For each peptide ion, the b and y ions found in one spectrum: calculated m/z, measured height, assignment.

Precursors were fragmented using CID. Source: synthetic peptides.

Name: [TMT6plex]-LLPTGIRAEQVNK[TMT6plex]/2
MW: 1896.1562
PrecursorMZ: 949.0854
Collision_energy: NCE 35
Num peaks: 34
343.2543 32 b1+
376.2757 25 y1+
456.3383 47 b2+
459.2663 1 y6++
490.3187 12 y2+
537.3169 1 y7++
553.3911 1 b3+
589.3871 10 y3+
590.8662 4 b9++
593.8589 3 y8++
622.3696 7 y9++
654.4388 9 b4+
672.8935 2 y10++
704.4297 7 b11++
711.4603 7 b5+
717.4457 29 y4+
721.4199 32 y11++
761.4512 22 b12++
777.9619 21 y12++
824.5443 9 b6+
846.4882 8 y5+
917.5254 66 y6+
980.6454 5 b7+
1051.6825 4 b8+
1073.6265 5 y7+
1180.7251 32 b9+
1186.7106 3 y8+
1243.7321 5 y9+
1308.7837 9 b10+
1344.7797 5 y10+
1407.8522 14 b11+
1441.8324 100 y11+
1521.8950 21 b12+
1554.9165 27 y12+

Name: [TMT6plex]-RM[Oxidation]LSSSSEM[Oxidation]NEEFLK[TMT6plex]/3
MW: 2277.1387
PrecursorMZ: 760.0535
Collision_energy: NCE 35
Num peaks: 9
376.2757 23 y1+
489.3598 31 y2+
562.2844 8 b8++
636.4282 46 y3+
733.4228 100 b4+
765.4708 23 y4+
821.8661 23 b12++
895.4003 15 b13++
951.9424 15 b14++

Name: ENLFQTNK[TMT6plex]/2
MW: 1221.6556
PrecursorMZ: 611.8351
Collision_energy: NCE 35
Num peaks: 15
244.0928 8 b2+
357.1768 17 b3+
360.2161 5 y4++
376.2757 40 y1+
433.7503 20 y5++
490.3187 75 y2+
504.2453 21 b4+
547.3138 4 y7++
591.3663 100 y3+
632.3038 14 b5+
719.4249 71 y4+
733.3515 13 b6+
847.3945 7 b7+
866.4933 37 y5+
979.5774 6 y6+

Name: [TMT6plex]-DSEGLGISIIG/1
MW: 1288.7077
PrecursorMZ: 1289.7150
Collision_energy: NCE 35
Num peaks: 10
432.2292 4 b2+
561.2718 20 b3+
618.2932 20 b4+
731.3773 38 b5+
788.3987 68 b6+
901.4828 94 b7+
945.5251 2 y10+
988.5148 71 b8+
1101.5989 81 b9+
1214.6830 100 b10+

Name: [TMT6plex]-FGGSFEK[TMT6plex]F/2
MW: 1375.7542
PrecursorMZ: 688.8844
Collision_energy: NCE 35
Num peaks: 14
377.2386 11 b1+
434.2601 6 b2+
491.2816 5 b3+
500.7687 7 y7++
523.3442 20 y2+
578.3136 6 b4+
606.3448 100 b7++
652.3867 7 y3+
725.3820 4 b5+
799.4551 6 y4+
854.4246 18 b6+
886.4872 5 y5+
943.5087 6 y6+
1000.5301 27 y7+

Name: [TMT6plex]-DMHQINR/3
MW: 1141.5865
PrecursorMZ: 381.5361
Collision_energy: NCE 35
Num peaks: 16
175.1190 17 y1+
201.6266 7 y3++
265.6559 7 y4++
289.1619 14 y2+
307.1519 34 b3++
334.1854 24 y5++
345.1971 100 b1+
371.1812 49 b4++
399.7056 80 y6++
402.2459 47 y3+
427.7232 6 b5++
476.2376 39 b2+
484.7447 10 b6++
530.3045 61 y4+
613.2966 26 b3+
667.3634 3 y5+

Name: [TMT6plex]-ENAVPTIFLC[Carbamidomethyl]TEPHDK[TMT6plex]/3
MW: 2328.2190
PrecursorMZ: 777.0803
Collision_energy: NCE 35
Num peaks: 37
246.1550 4 y2++
314.6844 5 y3++
359.2128 4 b1+
363.2108 27 y4++
376.2757 38 y1+
427.7321 3 y5++
473.2557 12 b2+
478.2560 8 y6++
491.3027 20 y2+
544.2928 14 b3+
558.2713 11 y7++
614.8133 26 y8++
628.3616 12 y3+
643.3613 64 b4+
688.3475 12 y9++
725.4144 100 y4+
740.4140 11 b5+
744.8895 18 y10++
795.4134 1 y11++
841.4617 12 b6+
843.9398 20 y12++
854.4570 9 y5+
893.4740 5 y13++
919.9691 12 b14++
928.9926 4 y14++
954.5458 28 b7+
955.5046 55 y6+
977.4825 23 b15++
986.0140 1 y15++
1101.6141 18 b8+
1115.5353 12 y7+
1214.6982 12 b9+
1228.6194 4 y8+
1374.7289 3 b10+
1375.6877 3 y9+
1475.7766 3 b11+
1604.8192 8 b12+

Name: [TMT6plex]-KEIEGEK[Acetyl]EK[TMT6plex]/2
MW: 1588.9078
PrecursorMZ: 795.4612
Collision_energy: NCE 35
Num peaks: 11
376.2757 45 y1+
431.2476 3 y5++
458.2529 24 b6++
607.8270 1 b8++
675.4238 17 y3+
729.4344 2 b4+
786.4559 100 b5+
804.4664 14 y4+
915.4985 6 b6+
1214.6466 31 b8+
1232.6571 8 y8+

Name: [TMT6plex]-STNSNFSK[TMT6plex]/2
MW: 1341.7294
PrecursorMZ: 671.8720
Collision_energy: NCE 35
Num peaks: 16
317.2022 31 b1+
376.2757 100 y1+
406.2292 3 y5++
418.2499 22 b2+
463.3078 78 y2+
513.7745 19 y7++
532.2928 66 b3+
610.3762 62 y3+
619.3249 38 b4+
724.4191 31 y4+
733.3678 44 b5+
811.4511 47 y5+
880.4362 56 b6+
925.4941 59 y6+
967.4683 34 b7+
1026.5417 53 y7+

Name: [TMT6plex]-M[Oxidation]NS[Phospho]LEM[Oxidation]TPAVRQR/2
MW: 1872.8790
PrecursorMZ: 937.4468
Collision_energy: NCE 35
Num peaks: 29
303.1775 4 y2+
363.7221 1 y6++
377.2056 5 b1+
459.2786 14 y3+
491.2485 9 b2+
552.2849 3 y9++
558.3470 7 y4+
608.8270 3 y10++
629.3842 1 y5+
658.2469 1 b3+
692.3262 3 y11++
726.4370 100 y6+
749.3476 8 y12++
771.3309 2 b4+
786.3616 8 b11++
827.4846 49 y7+
850.3909 10 b12++
900.3735 31 b5+
974.5200 34 y8+
1047.4089 13 b6+
1103.5626 15 y9+
1148.4567 3 b7+
1216.6467 26 y10+
1316.5465 2 b9+
1383.6450 7 y11+
1415.6149 7 b10+
1497.6880 4 y12+
1571.7161 2 b11+
1699.7747 5 b12+

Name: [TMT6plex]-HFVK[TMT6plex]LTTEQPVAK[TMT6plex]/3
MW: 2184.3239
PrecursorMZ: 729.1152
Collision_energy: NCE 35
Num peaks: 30
322.2206 2 y4++
367.2291 7 b1+
376.2757 13 y1+
386.2499 1 y5++
447.3128 16 y2+
485.8156 10 b4++
514.2975 8 b2+
542.3576 20 b5++
546.3813 7 y3+
592.8814 15 b6++
608.3610 1 y9++
613.3660 8 b3+
643.4340 100 y4+
707.9266 53 b8++
771.4926 96 y5+
786.9899 7 y10++
820.4822 7 b10++
836.5241 17 y11++
870.0164 9 b11++
900.5352 11 y6+
905.5350 10 b12++
910.0583 34 y12++
970.6238 3 b4+
1001.5829 12 y7+
1083.7079 1 b5+
1102.6306 6 y8+
1215.7146 3 y9+
1285.8032 1 b7+
1414.8458 1 b8+
1542.9044 2 b9+